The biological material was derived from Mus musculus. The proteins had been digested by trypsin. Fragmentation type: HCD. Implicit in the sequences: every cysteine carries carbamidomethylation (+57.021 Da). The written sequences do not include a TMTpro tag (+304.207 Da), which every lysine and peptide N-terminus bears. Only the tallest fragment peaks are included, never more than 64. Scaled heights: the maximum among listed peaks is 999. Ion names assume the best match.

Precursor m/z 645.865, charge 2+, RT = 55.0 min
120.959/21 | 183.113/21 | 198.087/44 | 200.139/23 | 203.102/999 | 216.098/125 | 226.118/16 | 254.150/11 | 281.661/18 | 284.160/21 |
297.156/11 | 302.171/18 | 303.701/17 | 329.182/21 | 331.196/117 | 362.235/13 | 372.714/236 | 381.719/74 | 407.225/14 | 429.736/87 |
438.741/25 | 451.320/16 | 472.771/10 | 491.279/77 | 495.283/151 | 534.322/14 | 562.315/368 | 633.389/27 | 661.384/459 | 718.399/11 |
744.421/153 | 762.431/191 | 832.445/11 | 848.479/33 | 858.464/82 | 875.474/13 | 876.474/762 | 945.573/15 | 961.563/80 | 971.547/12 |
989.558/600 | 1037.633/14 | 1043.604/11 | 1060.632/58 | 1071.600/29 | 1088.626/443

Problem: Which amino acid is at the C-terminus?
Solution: Serine, symbol S.

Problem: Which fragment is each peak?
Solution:
int(TN-18): 198.087
y(2): 203.102
int(TN): 216.098
y(3)-18: 284.160
y(3): 302.171
int(TNL): 329.182
b(1): 362.235
b(2): 491.279
a(3): 534.322
b(3): 562.315
a(4): 633.389
b(4): 661.384
b(5)-18: 744.421
b(5): 762.431
a(6): 848.479
b(6)-18: 858.464
b(6): 876.474
a(7): 961.563
b(7)-18: 971.547
b(7): 989.558
a(8): 1060.632
b(8)-17: 1071.600
b(8): 1088.626

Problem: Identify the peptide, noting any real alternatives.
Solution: GEAVTNLVPS (confident)

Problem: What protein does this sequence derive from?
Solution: Proteasome activator complex subunit 4 (Psme4, Q5SSW2), residues 833 to 842.

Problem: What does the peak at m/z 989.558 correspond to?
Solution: The peak at m/z 989.558 is assigned to b(7), which represents the first 7 residues (GEAVTNL), charge 1+.

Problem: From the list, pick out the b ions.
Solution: b1, b2, b3, b4, b5, b6, b7 and b8.

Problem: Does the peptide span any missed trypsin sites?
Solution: No.